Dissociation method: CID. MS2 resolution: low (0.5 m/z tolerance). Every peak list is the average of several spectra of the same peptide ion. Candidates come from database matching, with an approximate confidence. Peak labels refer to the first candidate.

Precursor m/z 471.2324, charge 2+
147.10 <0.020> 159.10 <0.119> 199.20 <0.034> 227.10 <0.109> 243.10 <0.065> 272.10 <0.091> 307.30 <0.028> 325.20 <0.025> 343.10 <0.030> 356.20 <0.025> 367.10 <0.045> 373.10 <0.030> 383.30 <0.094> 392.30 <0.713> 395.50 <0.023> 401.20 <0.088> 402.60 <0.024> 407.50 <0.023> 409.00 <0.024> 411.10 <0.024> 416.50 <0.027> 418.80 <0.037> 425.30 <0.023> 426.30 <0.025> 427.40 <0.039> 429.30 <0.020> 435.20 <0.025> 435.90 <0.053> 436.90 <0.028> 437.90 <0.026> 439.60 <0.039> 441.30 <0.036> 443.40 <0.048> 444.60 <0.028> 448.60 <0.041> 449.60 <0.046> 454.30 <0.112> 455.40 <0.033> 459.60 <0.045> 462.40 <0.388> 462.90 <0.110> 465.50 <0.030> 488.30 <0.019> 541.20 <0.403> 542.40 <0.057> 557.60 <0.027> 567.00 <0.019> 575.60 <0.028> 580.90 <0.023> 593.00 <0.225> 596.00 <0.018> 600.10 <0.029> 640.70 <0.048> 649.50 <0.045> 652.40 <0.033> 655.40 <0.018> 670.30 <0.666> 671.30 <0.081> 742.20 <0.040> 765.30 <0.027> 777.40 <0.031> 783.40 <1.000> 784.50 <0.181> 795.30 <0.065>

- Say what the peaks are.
  147.10 = y1 +K, 367.10 = y3 +GY, 454.30 = y4 +S, 541.20 = y5 +S, 670.30 = y6 +E, 783.40 = y7 +L, 392.30 = y7^2+, 159.10 = b2 +SA, 272.10 = b3 +L, 401.20 = b4 +E, 488.30 = b5 +S, 795.30 = b8 +SGY, 765.30 = y7-H2O, 777.40 = b8-H2O, 383.30 = y7-H2O^2+ or b4-H2O, 462.40 = precursor-H2O^2+, 455.40 = y4 isotope, 671.30 = y6 isotope, 784.50 = y7 isotope

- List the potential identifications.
  SALESSGYK
Reliability: firm
Could also be: none found